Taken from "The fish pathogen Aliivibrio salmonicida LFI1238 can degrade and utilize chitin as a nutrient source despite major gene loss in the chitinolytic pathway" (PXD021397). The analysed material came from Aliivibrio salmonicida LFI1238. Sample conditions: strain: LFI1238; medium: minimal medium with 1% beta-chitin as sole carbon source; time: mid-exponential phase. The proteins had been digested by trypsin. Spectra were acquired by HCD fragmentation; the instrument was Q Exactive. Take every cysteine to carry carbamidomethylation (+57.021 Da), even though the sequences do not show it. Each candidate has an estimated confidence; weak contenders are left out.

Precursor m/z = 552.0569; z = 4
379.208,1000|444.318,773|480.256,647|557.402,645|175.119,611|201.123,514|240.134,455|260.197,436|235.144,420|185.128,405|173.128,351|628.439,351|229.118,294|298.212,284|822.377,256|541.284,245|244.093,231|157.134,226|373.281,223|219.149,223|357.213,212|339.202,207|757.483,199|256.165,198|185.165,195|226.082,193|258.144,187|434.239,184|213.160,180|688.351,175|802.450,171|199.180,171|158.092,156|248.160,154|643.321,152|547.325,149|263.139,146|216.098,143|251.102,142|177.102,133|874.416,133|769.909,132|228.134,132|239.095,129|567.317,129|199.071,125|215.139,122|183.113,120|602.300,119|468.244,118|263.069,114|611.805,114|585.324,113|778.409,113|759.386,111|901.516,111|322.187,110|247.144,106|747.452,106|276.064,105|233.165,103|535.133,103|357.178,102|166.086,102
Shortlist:
1) EKVEVTKDYEINEAIALLK [0.99]
PTMs: none; Elemental formula: C99H165N23O33; Mass error: +2.0 ppm; Explained intensity: 32%; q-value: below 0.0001; From protein: Large ribosomal subunit protein uL1 (rplA, B6ENR6); Neutral mass: 2204.198 Da
Annotation:
379.208,1000 "unassigned"|444.318,773 "y4"|480.256,647 "unassigned"|557.402,645 "y5"|175.119,611 "unassigned"|201.123,514 "unassigned"|240.134,455 "b2-H2O"|260.197,436 "y2"|235.144,420 "unassigned"|185.128,405 "unassigned"|173.128,351 "unassigned"|628.439,351 "y6"|229.118,294 "unassigned"|298.212,284 "int IAL"|822.377,256 "unassigned"|541.284,245 "unassigned"|244.093,231 "unassigned"|157.134,226 "unassigned"|373.281,223 "y3"|219.149,223 "unassigned"|357.213,212 "b3"|339.202,207 "b3-H2O"|757.483,199 "y7"|256.165,198 "int AIA"|185.165,195 "unassigned"|226.082,193 "unassigned"|258.144,187 "b2"|434.239,184 "unassigned"|213.160,180 "unassigned"|688.351,175 "unassigned"|802.450,171 "unassigned"|199.180,171 "unassigned"|158.092,156 "unassigned"|248.160,154 "unassigned"|643.321,152 "unassigned"|547.325,149 "unassigned"|263.139,146 "unassigned"|216.098,143 "unassigned"|251.102,142 "unassigned"|177.102,133 "unassigned"|874.416,133 "unassigned"|769.909,132 "unassigned"|228.134,132 "unassigned"|239.095,129 "unassigned"|567.317,129 "b5-H2O"|199.071,125 "unassigned"|215.139,122 "unassigned"|183.113,120 "unassigned"|602.300,119 "b10-H2O^2"|468.244,118 "b4-H2O"|263.069,114 "unassigned"|611.805,114 "unassigned"|585.324,113 "b5"|778.409,113 "unassigned"|759.386,111 "unassigned"|901.516,111 "unassigned"|322.187,110 "unassigned"|247.144,106 "unassigned"|747.452,106 "unassigned"|276.064,105 "unassigned"|233.165,103 "unassigned"|535.133,103 "unassigned"|357.178,102 "int EIN"|166.086,102 "unassigned"